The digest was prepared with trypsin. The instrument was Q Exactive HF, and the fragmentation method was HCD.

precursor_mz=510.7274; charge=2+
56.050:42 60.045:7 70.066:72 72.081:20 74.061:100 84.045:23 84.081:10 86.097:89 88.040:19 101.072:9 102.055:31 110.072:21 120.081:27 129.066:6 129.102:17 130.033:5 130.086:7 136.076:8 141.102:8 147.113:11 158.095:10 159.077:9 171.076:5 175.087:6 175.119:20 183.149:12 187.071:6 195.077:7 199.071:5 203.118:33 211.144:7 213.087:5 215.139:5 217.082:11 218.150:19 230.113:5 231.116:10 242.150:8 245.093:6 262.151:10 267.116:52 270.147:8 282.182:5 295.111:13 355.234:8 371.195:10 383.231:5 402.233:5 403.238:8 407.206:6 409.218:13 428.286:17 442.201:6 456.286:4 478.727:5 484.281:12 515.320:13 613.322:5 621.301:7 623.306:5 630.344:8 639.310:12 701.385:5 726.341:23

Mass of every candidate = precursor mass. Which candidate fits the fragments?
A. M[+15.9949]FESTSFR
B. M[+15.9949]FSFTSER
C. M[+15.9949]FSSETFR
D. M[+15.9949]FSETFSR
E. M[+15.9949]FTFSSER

D fits best. How many b and y ions match? 4 for A, 4 for B, 4 for C, 6 for D and 3 for E.

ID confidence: near certain
Marked peaks: 175.119 y1 +R; 262.151 y2 +S; 409.218 y3 +F; 639.310 y5 +ET; 726.341 y6 +S; 295.111 b2 +M[+15.9949]F; 621.301 y5-H2O; 267.116 a2; 478.727 p-CH4SO²⁺; 60.045 immonium S; 74.061 immonium T; 84.045 immonium E-H2O; 102.055 immonium E; 120.081 immonium F